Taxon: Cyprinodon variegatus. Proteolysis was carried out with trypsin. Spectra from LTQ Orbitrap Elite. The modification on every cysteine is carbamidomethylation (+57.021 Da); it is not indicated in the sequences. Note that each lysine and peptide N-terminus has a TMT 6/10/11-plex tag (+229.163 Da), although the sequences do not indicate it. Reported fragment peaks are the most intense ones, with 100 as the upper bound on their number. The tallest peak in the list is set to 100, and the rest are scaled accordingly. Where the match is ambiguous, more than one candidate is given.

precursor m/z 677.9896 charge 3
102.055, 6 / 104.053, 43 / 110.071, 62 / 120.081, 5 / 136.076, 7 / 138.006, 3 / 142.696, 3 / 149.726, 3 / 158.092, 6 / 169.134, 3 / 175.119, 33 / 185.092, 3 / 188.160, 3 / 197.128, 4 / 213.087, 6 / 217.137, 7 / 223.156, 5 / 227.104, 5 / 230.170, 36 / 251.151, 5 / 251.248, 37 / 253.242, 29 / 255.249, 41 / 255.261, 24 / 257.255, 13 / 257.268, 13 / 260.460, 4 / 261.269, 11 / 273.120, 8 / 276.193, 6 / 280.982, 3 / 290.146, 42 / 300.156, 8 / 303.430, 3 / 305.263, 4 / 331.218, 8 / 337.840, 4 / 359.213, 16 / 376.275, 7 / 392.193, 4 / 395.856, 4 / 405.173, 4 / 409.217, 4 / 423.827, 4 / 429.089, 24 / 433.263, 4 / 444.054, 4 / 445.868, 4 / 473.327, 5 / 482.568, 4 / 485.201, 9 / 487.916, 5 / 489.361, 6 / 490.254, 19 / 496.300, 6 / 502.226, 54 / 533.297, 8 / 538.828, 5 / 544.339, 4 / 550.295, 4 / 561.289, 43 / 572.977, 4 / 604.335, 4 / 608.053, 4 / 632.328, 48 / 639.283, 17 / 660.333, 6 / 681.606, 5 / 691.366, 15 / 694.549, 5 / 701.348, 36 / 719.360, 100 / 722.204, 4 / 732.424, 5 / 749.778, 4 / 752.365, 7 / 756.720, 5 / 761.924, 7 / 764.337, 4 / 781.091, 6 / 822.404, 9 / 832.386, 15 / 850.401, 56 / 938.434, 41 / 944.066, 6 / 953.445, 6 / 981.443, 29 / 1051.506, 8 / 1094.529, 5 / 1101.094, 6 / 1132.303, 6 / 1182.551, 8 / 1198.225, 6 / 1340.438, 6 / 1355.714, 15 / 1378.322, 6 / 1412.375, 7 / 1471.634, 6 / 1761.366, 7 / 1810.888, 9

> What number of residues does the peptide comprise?
It contains 16 residues.

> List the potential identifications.
EMAASMMIGELHPDDR
P(correct): 0.99

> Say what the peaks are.
719.36,b5
110.07,Imm-H
850.40,b6
502.23,y4
632.33,b4
104.05,Imm-M
561.29,b3
290.15,y2
938.43,y8
701.35,b5-H2O
230.17,cleaved tag
175.12,y1
981.44,b7
490.25,b2
639.28,y5
359.21,b1
691.37,a5
832.39,b6-H2O
485.20,y4-NH3
822.40,a6
331.22,a1
1182.55,y10
273.12,y2-NH3
300.16,IGE internal
533.30,a3
752.37,y6
102.06,Imm-E
213.09,PD internal
158.09,y1-NH3
953.45,a7
1094.53,b8
223.16,LH-CO internal
251.15,LH internal
604.34,a4
405.17,y3
185.09,PD-CO internal